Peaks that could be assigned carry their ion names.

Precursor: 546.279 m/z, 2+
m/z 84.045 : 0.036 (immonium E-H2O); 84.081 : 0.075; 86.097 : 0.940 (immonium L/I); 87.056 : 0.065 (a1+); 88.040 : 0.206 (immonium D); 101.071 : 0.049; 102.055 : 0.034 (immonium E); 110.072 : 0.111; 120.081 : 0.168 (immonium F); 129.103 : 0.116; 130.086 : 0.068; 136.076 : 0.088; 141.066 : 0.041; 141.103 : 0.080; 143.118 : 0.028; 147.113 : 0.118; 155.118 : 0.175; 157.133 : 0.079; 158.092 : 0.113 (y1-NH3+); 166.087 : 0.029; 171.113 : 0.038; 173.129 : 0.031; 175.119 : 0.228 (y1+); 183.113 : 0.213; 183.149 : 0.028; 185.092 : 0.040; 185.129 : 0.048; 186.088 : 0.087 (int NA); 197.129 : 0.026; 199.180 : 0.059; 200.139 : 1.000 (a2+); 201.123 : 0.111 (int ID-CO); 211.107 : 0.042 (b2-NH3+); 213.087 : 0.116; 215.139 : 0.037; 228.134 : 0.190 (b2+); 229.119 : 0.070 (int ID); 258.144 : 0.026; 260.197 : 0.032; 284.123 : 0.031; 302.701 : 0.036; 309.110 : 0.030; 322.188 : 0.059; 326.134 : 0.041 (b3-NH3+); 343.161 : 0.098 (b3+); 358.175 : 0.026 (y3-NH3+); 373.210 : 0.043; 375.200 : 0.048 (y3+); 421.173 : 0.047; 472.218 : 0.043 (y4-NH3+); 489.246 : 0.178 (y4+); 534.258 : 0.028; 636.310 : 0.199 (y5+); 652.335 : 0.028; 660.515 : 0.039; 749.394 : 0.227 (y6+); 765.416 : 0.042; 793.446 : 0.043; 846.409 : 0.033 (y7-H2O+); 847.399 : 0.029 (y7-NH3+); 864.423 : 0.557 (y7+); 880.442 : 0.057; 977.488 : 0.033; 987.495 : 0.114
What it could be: {"NIDLFNAER": "confident, 99%"}
PTMs: none | Cleavages seen: 6 of 8 | Taxon: Caenorhabditis elegans | Observed mass: 1090.543 Da | Order taken from the database: N1-I2, A7-E8

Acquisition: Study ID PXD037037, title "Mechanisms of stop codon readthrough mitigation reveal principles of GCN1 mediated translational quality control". Species in the dataset: Caenorhabditis elegans and Homo sapiens. Digest: trypsin. Precursors were fragmented using HCD; instrument: Q Exactive HF.